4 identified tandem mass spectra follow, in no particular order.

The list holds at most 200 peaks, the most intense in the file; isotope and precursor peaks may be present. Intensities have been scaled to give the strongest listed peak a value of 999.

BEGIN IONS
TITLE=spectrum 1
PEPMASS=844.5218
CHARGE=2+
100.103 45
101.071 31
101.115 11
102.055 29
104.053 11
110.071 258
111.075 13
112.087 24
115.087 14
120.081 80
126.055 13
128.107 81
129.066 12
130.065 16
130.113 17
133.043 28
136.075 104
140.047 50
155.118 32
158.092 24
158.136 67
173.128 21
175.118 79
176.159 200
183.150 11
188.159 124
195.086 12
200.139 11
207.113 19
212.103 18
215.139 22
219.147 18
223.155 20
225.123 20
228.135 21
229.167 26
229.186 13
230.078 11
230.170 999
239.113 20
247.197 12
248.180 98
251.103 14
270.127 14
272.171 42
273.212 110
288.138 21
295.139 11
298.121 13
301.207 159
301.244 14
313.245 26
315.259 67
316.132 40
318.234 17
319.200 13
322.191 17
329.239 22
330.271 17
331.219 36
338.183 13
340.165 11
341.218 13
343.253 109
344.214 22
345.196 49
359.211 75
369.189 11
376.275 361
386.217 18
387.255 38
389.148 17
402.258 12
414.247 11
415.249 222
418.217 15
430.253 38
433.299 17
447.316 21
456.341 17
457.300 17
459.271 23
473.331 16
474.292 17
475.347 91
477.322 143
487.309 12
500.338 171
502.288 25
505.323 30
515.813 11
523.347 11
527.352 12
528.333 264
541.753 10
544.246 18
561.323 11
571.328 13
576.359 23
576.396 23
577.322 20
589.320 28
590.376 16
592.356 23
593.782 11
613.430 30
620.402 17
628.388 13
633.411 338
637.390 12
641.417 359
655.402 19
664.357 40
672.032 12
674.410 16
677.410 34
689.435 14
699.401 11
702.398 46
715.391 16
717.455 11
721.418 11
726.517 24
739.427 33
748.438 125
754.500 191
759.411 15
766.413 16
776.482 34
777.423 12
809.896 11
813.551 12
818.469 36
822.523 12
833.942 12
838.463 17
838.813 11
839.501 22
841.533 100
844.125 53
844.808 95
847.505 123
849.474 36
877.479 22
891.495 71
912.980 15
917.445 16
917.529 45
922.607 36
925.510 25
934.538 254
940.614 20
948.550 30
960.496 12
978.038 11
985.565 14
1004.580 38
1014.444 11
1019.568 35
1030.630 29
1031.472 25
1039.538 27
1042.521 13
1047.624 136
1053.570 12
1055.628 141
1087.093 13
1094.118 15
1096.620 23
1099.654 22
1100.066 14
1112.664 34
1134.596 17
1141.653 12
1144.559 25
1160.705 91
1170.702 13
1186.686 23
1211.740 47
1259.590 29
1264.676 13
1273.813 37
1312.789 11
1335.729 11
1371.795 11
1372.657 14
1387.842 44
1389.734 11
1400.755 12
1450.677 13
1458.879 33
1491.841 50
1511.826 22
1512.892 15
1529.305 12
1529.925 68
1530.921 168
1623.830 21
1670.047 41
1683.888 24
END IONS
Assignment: (+229.16)-ANILISVDGVTK(+229.16) (confident, 99%)
Elemental formula: C70[13C]8H136N16[15N]2O22
Share of listed intensity explained: 47%
Observed mass: 1687.029 Da
Fragment annotation:
* 200.14 = int. NI-CO
* 228.14 = int. NI
* 230.17 = whole tag
* 273.21 = a1
* 301.21 = b1
* 341.22 = int. NIL
* 376.28 = y1
* 387.26 = a2
* 415.25 = b2
* 477.32 = y2
* 500.34 = a3
* 528.33 = b3
* 576.40 = y3
* 628.39 = y10-H2O^2
* 633.41 = y4
* 641.42 = b4
* 748.44 = y5
* 754.50 = b5
* 841.53 = b6
* 847.51 = y6
* 934.54 = y7
* 1047.62 = y8
* 1055.63 = b8
* 1160.71 = y9
* 1387.84 = y11

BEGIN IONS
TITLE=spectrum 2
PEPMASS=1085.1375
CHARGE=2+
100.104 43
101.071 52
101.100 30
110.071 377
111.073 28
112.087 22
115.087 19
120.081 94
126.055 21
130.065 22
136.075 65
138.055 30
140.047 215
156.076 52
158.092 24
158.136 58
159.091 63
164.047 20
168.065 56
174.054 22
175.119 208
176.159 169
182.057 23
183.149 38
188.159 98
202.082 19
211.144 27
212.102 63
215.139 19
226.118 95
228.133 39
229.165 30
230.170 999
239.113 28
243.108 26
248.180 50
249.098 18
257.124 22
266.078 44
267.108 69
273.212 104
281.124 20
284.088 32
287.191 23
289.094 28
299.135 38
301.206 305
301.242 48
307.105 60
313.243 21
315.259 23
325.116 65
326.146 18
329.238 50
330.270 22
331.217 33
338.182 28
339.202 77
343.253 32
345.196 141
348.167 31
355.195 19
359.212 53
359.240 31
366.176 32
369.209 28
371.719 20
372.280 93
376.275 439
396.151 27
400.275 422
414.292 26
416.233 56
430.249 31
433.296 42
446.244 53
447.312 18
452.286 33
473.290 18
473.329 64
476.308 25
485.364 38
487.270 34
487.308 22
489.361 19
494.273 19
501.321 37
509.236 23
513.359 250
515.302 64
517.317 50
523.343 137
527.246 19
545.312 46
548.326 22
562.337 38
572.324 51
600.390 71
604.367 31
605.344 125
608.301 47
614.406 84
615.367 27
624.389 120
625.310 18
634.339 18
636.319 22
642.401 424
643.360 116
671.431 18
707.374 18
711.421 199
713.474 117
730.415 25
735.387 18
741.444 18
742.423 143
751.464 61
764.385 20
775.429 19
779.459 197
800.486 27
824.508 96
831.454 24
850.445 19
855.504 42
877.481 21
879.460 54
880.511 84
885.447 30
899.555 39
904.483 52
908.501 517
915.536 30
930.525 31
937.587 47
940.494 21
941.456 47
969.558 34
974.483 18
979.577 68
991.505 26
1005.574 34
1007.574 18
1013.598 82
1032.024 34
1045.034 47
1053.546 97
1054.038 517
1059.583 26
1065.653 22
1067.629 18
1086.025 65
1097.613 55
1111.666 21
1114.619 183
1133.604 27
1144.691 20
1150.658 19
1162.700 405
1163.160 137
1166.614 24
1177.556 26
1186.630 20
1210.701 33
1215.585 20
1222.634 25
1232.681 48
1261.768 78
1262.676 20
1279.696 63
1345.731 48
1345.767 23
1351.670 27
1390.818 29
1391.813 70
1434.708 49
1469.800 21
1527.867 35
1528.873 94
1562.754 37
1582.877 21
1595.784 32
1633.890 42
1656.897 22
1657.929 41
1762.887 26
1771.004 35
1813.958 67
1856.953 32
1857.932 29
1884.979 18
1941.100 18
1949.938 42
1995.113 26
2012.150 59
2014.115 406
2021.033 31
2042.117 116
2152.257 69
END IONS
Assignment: (+229.16)-AVIEHEVPQILSTFK(+229.16) (confident, 99%)
Elemental formula: C95[13C]8H167N21[15N]2O27
Share of listed intensity explained: 44%
Observed mass: 2168.260 Da
Fragment annotation:
* 101.07 = immonium Q
* 110.07 = immonium H
* 111.07 = immonium H iso1
* 120.08 = immonium F
* 230.17 = whole tag
* 273.21 = a1
* 301.21 = b1
* 339.20 = int. PQI
* 348.17 = int. HEV-H2O
* 366.18 = int. HEV
* 372.28 = a2
* 376.28 = y1
* 396.15 = int. EHE
* 400.28 = b2
* 452.29 = int. PQIL
* 485.36 = a3
* 509.24 = int. IEHE
* 513.36 = b3
* 523.34 = y2
* 614.41 = a4
* 624.39 = y3
* 642.40 = b4
* 711.42 = y4
* 751.46 = a5
* 779.46 = b5
* 824.51 = y5
* 880.51 = a6
* 908.50 = b6
* 937.59 = y6
* 979.58 = a7
* 1007.57 = b7
* 1065.65 = y7
* 1144.69 = y8-H2O
* 1162.70 = y8
* 1232.68 = b9
* 1261.77 = y9
* 1345.77 = b10
* 1390.82 = y10
* 1527.87 = y11
* 1656.90 = y12

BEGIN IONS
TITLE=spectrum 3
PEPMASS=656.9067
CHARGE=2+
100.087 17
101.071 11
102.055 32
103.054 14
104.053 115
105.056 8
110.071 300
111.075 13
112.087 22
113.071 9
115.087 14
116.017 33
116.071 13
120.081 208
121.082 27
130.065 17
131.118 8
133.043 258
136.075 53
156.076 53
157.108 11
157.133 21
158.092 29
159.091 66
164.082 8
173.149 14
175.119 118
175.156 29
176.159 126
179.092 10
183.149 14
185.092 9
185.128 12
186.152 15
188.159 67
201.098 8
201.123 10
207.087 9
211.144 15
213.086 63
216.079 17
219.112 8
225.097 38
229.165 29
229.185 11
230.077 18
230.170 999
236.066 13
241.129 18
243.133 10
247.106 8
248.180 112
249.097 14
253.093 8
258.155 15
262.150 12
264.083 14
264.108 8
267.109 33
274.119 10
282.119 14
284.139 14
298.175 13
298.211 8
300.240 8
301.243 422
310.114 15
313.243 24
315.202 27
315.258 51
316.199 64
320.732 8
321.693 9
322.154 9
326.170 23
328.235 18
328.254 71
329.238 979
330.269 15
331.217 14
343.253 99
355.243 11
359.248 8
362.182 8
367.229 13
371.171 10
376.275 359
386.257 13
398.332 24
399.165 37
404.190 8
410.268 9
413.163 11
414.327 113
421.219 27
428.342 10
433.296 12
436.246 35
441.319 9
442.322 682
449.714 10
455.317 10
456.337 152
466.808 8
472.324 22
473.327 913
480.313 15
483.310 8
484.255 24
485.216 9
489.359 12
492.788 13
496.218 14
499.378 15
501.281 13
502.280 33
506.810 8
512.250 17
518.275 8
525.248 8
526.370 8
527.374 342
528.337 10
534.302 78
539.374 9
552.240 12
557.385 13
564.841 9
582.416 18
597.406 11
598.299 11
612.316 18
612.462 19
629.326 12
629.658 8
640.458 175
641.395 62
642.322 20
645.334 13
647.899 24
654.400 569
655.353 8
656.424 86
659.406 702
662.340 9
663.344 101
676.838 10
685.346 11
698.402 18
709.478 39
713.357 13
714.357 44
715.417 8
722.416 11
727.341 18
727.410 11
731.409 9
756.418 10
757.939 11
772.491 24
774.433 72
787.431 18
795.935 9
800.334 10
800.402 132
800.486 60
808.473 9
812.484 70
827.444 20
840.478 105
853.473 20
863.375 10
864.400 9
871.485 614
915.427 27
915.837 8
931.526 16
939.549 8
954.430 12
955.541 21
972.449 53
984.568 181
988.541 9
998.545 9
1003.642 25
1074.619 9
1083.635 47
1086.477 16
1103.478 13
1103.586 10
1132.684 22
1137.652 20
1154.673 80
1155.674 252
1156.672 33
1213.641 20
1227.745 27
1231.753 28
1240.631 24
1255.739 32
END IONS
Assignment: (+229.16)-VLPDWPK(+229.16) (confident, 99%)
Elemental formula: C58[13C]8H103N11[15N]2O14
Share of listed intensity explained: 57%
Observed mass: 1311.799 Da
Fragment annotation:
* 159.09 = immonium W
* 183.15 = int. LP-CO
* 185.09 = int. PD-CO
* 211.14 = int. LP
* 213.09 = int. PD
* 230.17 = whole tag
* 284.14 = int. WP
* 301.24 = a1
* 326.17 = int. LPD
* 329.24 = b1
* 359.25 = y1-NH3
* 376.28 = y1
* 399.17 = int. PDW
* 414.33 = a2
* 436.25 = y5^2
* 442.32 = b2
* 455.32 = y2-H2O
* 473.33 = y2
* 492.79 = y6^2
* 496.22 = int. PDWP
* 512.25 = int. LPDW
* 539.37 = b3
* 641.40 = y3-H2O
* 647.90 = precursor-H2O^2
* 654.40 = b4
* 659.41 = y3
* 756.42 = y4-H2O
* 774.43 = y4
* 812.48 = a5
* 840.48 = b5
* 853.47 = y5-H2O
* 871.49 = y5
* 984.57 = y6

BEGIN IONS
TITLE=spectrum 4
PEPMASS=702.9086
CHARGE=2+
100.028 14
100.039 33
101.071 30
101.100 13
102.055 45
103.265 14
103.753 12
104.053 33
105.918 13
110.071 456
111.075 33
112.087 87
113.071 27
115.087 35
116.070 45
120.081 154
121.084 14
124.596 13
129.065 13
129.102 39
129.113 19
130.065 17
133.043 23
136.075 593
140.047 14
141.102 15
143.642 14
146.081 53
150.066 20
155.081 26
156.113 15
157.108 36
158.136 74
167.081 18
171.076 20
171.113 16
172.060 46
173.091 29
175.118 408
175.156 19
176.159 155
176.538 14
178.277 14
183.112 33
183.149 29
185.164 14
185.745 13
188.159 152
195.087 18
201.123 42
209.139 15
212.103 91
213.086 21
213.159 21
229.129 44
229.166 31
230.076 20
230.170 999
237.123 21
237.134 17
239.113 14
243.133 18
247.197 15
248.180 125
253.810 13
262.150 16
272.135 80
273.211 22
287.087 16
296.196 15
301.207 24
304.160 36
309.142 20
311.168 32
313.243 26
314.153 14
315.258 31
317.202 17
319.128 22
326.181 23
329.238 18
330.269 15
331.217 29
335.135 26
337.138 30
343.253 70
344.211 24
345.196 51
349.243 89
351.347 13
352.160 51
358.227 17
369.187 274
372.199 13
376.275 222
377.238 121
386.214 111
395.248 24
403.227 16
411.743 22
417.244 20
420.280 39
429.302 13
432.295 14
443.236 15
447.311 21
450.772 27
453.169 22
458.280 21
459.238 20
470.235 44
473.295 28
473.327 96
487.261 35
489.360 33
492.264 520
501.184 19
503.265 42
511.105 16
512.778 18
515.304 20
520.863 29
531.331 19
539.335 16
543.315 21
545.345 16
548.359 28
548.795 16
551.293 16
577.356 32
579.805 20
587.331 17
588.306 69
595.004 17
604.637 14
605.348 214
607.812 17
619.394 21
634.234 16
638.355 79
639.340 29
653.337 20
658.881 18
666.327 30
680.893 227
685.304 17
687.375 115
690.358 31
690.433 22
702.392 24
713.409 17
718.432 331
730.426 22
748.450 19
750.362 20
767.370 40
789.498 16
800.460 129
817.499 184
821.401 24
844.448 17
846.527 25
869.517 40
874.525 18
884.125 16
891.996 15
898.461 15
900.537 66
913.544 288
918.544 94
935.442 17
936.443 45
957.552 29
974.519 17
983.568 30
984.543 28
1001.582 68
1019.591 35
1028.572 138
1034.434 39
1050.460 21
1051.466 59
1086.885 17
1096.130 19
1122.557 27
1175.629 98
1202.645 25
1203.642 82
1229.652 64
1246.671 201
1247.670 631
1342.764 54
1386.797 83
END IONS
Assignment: (+229.16)-FDILVTTPNR (confident, 99%)
Elemental formula: C61[13C]4H106N15[15N]O18
Share of listed intensity explained: 41%
Observed mass: 1403.803 Da
Fragment annotation:
* 112.09 = immonium R-NH3
* 120.08 = immonium F
* 121.08 = immonium F iso1
* 129.11 = immonium R
* 157.11 = y1-H2O
* 175.12 = y1
* 230.17 = whole tag
* 272.14 = y2-NH3
* 349.24 = a1
* 369.19 = y3-NH3
* 377.24 = b1
* 386.21 = y3
* 470.24 = y4-NH3
* 487.26 = y4
* 492.26 = b2
* 577.36 = a3
* 588.31 = y5
* 605.35 = b3
* 687.38 = y6
* 690.43 = a4
* 718.43 = b4
* 800.46 = y7
* 817.50 = b5
* 900.54 = b6-H2O
* 913.54 = y8
* 918.54 = b6
* 1001.58 = b7-H2O
* 1019.59 = b7
* 1028.57 = y9

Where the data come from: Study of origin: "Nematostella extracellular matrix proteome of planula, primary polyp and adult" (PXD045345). The sample analysed here came from Nematostella vectensis. Recorded for this sample: material: decellularized mesoglea (extracellular matrix). Peptides were generated by digestion with trypsin. Analysis was carried out on Q Exactive.